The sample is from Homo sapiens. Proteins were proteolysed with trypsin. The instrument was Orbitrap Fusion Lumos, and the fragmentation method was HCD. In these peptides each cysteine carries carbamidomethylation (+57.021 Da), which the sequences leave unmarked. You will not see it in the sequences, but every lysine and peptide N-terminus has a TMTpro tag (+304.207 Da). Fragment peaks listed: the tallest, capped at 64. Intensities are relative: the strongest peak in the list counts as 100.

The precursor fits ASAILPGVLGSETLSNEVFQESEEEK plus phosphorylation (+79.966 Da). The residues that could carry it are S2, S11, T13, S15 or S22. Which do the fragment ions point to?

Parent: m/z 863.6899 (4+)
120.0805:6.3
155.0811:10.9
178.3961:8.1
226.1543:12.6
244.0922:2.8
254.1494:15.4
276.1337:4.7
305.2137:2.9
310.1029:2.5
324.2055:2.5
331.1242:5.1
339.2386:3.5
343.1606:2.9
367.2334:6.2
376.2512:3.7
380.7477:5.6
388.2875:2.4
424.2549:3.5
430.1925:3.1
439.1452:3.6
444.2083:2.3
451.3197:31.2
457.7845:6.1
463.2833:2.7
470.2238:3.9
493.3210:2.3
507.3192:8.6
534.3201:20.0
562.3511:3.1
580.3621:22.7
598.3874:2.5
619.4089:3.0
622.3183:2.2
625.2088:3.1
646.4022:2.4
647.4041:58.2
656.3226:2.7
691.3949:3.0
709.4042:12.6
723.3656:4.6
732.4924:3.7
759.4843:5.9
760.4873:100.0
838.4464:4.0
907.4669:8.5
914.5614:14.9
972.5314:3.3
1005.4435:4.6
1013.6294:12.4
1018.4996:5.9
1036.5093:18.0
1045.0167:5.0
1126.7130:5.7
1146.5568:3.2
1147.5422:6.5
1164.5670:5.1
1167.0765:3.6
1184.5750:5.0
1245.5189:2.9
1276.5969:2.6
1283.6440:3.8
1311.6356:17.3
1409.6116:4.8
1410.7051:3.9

Position of the modification: S22. Written out: ASAILPGVLGSETLSNEVFQES(+79.97)EEEK. y5 at 1005.4435 and y8 at 1409.6116: consistent with S22, not with S15. Localization to S22 is in line with y5 at 1005.4435 and y8 at 1409.6116; localization to T13 is not. Take y5 at 1005.4435 and y8 at 1409.6116: this evidence fits S22 and not S11.

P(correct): 99%
Assigned peaks: imm(F) at 120.0805, PG internal at 155.0811, NE internal at 244.0922, PGV internal at 254.1494, FQ internal at 276.1337, intact tag at 305.2137, SNE internal at 331.1242, NEV internal at 343.1606, LPGV internal at 367.2334, b1 at 376.2512, PGVLG internal at 424.2549, SNEV internal at 430.1925, LSNE internal at 444.2083, y1 at 451.3197, b2 at 463.2833, b3 at 534.3201, y2-H2O at 562.3511, y2 at 580.3621, a4 at 619.4089, b4 at 647.4041, y8-H3PO4²⁺ at 656.3226, y3-H2O at 691.3949, y3 at 709.4042, a5 at 732.4924, b5 at 760.4873, y4 at 838.4464, y5-H3PO4 at 907.4669, b7 at 914.5614, y5 at 1005.4435, b8 at 1013.6294, y6-H3PO4 at 1036.5093, b9 at 1126.7130, y7-H3PO4 at 1164.5670, y7-NH3 at 1245.5189, y8-H3PO4 at 1311.6356, y8 at 1409.6116, y9-H3PO4 at 1410.7051